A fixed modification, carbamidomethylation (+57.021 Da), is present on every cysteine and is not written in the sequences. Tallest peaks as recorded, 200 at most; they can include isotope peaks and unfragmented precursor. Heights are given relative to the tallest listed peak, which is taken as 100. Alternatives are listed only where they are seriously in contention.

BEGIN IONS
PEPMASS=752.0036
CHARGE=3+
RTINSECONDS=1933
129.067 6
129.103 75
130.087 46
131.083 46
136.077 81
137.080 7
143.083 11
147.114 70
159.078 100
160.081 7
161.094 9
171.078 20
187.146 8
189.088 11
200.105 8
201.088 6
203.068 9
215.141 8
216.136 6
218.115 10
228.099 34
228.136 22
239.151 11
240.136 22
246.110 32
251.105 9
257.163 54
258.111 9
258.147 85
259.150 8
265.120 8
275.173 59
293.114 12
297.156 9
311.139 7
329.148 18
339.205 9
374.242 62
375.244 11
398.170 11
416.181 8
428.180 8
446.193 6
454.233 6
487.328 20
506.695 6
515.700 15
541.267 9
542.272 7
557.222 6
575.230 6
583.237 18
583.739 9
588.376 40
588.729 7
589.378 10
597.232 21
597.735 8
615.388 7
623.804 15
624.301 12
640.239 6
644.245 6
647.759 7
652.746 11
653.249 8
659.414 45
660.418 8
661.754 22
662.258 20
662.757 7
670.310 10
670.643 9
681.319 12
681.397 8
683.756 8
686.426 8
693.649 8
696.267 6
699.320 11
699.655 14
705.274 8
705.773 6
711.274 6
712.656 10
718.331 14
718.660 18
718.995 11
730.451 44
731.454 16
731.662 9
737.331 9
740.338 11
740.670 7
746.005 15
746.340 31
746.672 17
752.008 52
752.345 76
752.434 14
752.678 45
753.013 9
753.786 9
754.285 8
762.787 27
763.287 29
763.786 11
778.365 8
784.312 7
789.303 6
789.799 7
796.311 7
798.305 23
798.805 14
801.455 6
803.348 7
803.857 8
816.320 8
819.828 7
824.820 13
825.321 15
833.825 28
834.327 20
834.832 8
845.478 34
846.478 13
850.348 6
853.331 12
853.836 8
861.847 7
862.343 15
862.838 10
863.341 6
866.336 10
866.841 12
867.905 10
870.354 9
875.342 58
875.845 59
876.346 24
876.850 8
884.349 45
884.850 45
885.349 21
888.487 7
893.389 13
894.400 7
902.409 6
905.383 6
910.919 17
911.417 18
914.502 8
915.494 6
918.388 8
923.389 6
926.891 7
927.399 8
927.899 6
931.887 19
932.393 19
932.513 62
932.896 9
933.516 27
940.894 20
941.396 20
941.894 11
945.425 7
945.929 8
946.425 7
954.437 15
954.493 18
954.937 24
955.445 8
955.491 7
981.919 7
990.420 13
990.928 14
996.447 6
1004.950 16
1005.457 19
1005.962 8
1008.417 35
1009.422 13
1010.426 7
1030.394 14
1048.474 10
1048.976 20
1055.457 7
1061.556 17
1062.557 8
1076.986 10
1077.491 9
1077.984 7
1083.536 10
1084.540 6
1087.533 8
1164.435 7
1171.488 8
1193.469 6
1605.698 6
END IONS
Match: TGSTSSKEDDYESDAATIVQK + a sodium ion in place of a proton (+21.982 Da) (site open) (fairly high)
Neutral mass: 2252.989 Da
Fragment annotation:
147.114 → y1
275.173 → y2
374.242 → y3
487.328 → y4
588.376 → y5
659.414 → y6
730.451 → y7
845.478 → y8
932.513 → y9
1061.556 → y10
681.319 → y12^2
1605.698 → y14
803.348 → y14^2
910.919 → y16^2
954.437 → y17^2
1004.950 → y18^2
670.310 → y18^3
1048.474 → y19^2
699.320 → y19^3
1076.986 → y20^2
718.331 → y20^3
159.078 → b2
246.110 → b3
778.365 → b8
893.389 → b9
1030.394 → b10
515.700 → b10^2
1193.469 → b11
597.232 → b11^2
661.754 → b12^2
705.274 → b13^2
762.787 → b14^2
798.305 → b15^2
833.825 → b16^2
884.349 → b17^2
940.894 → b18^2
990.420 → b19^2
129.103 → y1-18
130.087 → y1-17
257.163 → y2-18
258.147 → y2-17
914.502 → y9-18
902.409 → y16-17^2
945.425 → y17-18^2
996.447 → y18-17^2
228.099 → b3-18
329.148 → b4-18
416.181 → b5-18
506.695 → b10-18^2
652.746 → b12-18^2
696.267 → b13-18^2
753.786 → b14-18^2
789.303 → b15-18^2
789.799 → b15-17^2
824.820 → b16-18^2
875.342 → b17-18^2
931.887 → b18-18^2
981.919 → b19-17^2
131.083 → a2
218.115 → a3
746.005 → precursor-18^3
746.340 → precursor-17^3
752.008 → precursor^3
143.083 → int. AA
161.094 → int. ST-28
171.078 → int. ST-18
187.146 → int. TI-28
189.088 → int. ST
203.068 → int. SD
215.141 → int. TI
216.136 → int. SK
228.136 → int. VQ
258.111 → int. DAA
265.120 → int. YE-28
293.114 → int. YE
136.077 → imm Y
137.080 → imm Y 13C
160.081 → b2 13C
259.150 → y2-17 13C
375.244 → y3 13C
589.378 → y5 13C
597.735 → b11^2 13C
653.249 → b12-18^2 13C
660.418 → y6 13C
662.258 → b12^2 13C
662.757 → b12^2 13C2
670.643 → y18^3 13C
699.655 → y19^3 13C
705.773 → b13^2 13C
718.660 → y20^3 13C
718.995 → y20^3 13C2
731.454 → y7 13C
746.672 → precursor-17^3 13C
752.345 → precursor^3 13C
752.678 → precursor^3 13C2
753.013 → precursor^3 13C3
754.285 → b14-18^2 13C
763.287 → b14^2 13C
763.786 → b14^2 13C2
798.805 → b15^2 13C
803.857 → y14^2 13C
825.321 → b16-18^2 13C
834.327 → b16^2 13C
834.832 → b16^2 13C2
846.478 → y8 13C
875.845 → b17-18^2 13C
876.346 → b17-18^2 13C2
876.850 → b17-18^2 13C3
884.850 → b17^2 13C
885.349 → b17^2 13C2
894.400 → b9 13C
911.417 → y16^2 13C
932.393 → b18-18^2 13C
932.896 → b18-18^2 13C2
933.516 → y9 13C
941.396 → b18^2 13C
941.894 → b18^2 13C2
945.929 → y17-18^2 13C
946.425 → y17-18^2 13C2
954.937 → y17^2 13C
955.445 → y17^2 13C2
990.928 → b19^2 13C
1005.457 → y18^2 13C
1005.962 → y18^2 13C2
1048.976 → y19^2 13C
1062.557 → y10 13C
1077.491 → y20^2 13C
1077.984 → y20^2 13C2

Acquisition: Peptides were generated by digestion with trypsin. Setup: Orbitrap Exploris 480, HCD.